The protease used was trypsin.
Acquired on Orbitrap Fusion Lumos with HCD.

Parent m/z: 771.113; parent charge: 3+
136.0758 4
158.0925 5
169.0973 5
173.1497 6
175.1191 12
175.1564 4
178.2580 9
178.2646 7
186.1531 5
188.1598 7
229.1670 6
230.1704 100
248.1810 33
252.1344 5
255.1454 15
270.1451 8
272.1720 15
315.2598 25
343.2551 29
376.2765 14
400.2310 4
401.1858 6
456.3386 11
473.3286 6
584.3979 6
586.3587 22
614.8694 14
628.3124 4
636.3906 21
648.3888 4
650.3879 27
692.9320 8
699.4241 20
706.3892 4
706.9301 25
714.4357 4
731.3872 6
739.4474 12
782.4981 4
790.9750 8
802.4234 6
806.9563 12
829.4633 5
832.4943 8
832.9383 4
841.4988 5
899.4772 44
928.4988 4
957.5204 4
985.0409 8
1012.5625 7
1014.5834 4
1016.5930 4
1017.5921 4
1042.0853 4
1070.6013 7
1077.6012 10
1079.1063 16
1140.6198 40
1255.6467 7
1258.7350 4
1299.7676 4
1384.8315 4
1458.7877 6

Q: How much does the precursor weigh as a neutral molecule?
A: 2310.317 Da, the result of (m/z minus 1.00728) times 3.

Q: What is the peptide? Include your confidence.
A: [TMT6plex]-ILQDK[TMT6plex]DGALPATMVQPR
Estimated confidence: 99%

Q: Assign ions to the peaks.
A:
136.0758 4 ?
158.0925 5 y1-NH3
169.0973 5 int. PA
173.1497 6 ?
175.1191 12 y1
175.1564 4 ?
178.2580 9 ?
178.2646 7 ?
186.1531 5 ?
188.1598 7 ?
229.1670 6 ?
230.1704 100 intact tag
248.1810 33 ?
252.1344 5 int. PAT-H2O
255.1454 15 y2-NH3
270.1451 8 int. PAT
272.1720 15 y2
315.2598 25 a1
343.2551 29 b1
376.2765 14 ?
400.2310 4 y3
401.1858 6 int. PATM
456.3386 11 b2
473.3286 6 ?
584.3979 6 b3
586.3587 22 b6²⁺
614.8694 14 b7²⁺
628.3124 4 int. PATMVQ
636.3906 21 ?
648.3888 4 ?
650.3879 27 b8²⁺
692.9320 8 ?
699.4241 20 b4
706.3892 4 ?
706.9301 25 b9²⁺
714.4357 4 int. LQDK[TMT6plex]
731.3872 6 y6
739.4474 12 ?
782.4981 4 ?
790.9750 8 b11²⁺
802.4234 6 y7
806.9563 12 y13²⁺
829.4633 5 ?
832.4943 8 b12-H2O²⁺
832.9383 4 ?
841.4988 5 b12²⁺
899.4772 44 y8
928.4988 4 y15²⁺
957.5204 4 ?
985.0409 8 y16²⁺
1012.5625 7 y9
1014.5834 4 ?
1016.5930 4 ?
1017.5921 4 ?
1042.0853 4 ?
1070.6013 7 ?
1077.6012 10 ?
1079.1063 16 ?
1140.6198 40 y11
1255.6467 7 y12
1258.7350 4 ?
1299.7676 4 b8
1384.8315 4 ?
1458.7877 6 ?

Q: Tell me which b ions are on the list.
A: b1, b2, b3, b4, b6, b7, b8, b9, b11 and b12.

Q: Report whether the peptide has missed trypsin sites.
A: The peptide has 1, after K5.